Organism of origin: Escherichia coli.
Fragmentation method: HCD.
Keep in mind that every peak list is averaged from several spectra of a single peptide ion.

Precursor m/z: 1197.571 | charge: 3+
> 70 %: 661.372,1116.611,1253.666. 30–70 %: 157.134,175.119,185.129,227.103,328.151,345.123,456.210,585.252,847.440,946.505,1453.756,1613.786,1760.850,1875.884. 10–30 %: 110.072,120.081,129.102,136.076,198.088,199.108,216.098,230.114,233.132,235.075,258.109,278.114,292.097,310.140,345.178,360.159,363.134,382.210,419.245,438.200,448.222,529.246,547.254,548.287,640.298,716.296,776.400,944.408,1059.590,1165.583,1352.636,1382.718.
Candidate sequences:
1. AIAGSM[Oxidation]IGGIPETQEMLDFC[Carbamidomethyl]AEHGIVADIEMIR - firm
Mods: oxidation on M6 and carbamidomethylation on C20; Molecular formula: C153H248N40O51S4; Theoretical neutral mass: 3589.6925 Da; Cleavages seen: 18 of 32; Species: Escherichia coli
Assigned peaks: 110.072 -> imm(H), 120.081 -> imm(F), 157.134 -> a2, 175.119 -> y1, 185.129 -> b2, 198.088 -> internal AGS-H2O, 199.108 -> internal PE-CO, 216.098 -> internal AGS, 227.103 -> internal PE, 230.114 -> internal TQ, 235.075 -> internal SM[Oxidation], 258.109 -> internal QE, 292.097 -> internal GSM[Oxidation], 310.140 -> internal PET-H2O, 328.151 -> internal PET, 360.159 -> internal MLD, 363.134 -> internal AGSM[Oxidation], 382.210 -> b5-H2O, 419.245 -> y3, 456.210 -> internal PETQ, 529.246 -> b6-H2O, 547.254 -> b6, 548.287 -> y4, 585.252 -> internal PETQE, 661.372 -> y5, 716.296 -> internal PETQEM, 776.400 -> y6, 847.440 -> y7, 946.505 -> y8, 1059.590 -> y9, 1116.611 -> y10, 1253.666 -> y11, 1352.636 -> y23++, 1382.718 -> y12, 1453.756 -> y13, 1613.786 -> y14, 1760.850 -> y15, 1875.884 -> y16